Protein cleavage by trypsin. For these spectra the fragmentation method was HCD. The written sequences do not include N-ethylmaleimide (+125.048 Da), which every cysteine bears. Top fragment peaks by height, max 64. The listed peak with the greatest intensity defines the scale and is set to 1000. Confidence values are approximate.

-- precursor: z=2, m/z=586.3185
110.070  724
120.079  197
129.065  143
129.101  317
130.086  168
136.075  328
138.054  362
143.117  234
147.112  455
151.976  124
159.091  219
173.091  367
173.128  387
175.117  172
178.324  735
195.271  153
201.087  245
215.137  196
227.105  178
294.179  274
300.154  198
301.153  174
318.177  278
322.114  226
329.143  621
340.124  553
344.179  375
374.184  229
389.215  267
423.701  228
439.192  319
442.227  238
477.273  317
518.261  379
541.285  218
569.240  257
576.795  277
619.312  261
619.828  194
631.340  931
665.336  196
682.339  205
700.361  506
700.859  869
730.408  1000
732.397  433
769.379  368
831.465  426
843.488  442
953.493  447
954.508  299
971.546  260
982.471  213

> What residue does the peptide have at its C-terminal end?
The residue is lysine (K).

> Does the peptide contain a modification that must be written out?
No.

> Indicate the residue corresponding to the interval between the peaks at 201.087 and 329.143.
Delta = 128.056; match: glutamine (Q) (residue mass 128.059).

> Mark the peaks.
730.408 [y7+], 631.340 [y6+], 329.143 [b3+], 147.112 [y1+], 843.488 [y8+], 518.261 [y5+], 173.091 [a2+], 477.273 [y9-H2O++], 129.101 [y1-H2O+], 954.508 [y9-NH3+], 318.177 [y3+], 389.215 [y4+], 971.546 [y9+], 201.087 [b2+], 442.227 [b4+], 301.153 [a3+], 130.086 [y1-NH3+]

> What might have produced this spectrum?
{"AEQIVLEANGK": "99%"}

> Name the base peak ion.
m/z 730.408 is y7+: the last 7 residues (VLEANGK), charge 1+.